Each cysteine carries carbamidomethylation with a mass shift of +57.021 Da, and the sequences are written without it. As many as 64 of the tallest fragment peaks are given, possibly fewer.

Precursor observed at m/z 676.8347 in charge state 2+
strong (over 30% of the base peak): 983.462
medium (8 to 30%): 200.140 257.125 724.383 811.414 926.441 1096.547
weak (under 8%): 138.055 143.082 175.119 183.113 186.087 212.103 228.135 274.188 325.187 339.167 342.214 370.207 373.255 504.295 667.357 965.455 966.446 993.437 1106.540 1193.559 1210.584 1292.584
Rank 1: AANIGDSGYMVVR - secure
Modifications: none
Formula: C57H93N17O19S
Theoretical neutral mass: 1351.6554 Da
Backbone bonds with an ion: 11 of 12
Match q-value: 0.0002
Precursor neutral mass: 1351.655 Da
Residues whose order the peaks leave open: none
Annotated peaks:
mz,ion
175.119,y1
274.188,y2
373.255,y3
504.295,y4
667.357,y5
724.383,y6
811.414,y7
926.441,y8
983.462,y9
1096.547,y10
1210.584,y11
143.082,b2
257.125,b3
370.207,b4
965.455,y9-18
1193.559,y11-17
342.214,a4
186.087,internal AN
200.140,internal NI-28
228.135,internal NI

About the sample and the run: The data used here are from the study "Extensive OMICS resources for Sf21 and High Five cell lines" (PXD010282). The study covers Spodoptera frugiperda and Trichoplusia ni. Conditions of this sample: strain: High Five; material: cells; extract: tryptic peptides, high pH reversed-phase prefractionated; method: MaxQuant Andromeda peak list, HCD FTMS. Digestion was done with trypsin. Fragments with a clear isotope pattern were recalculated as singly charged ions.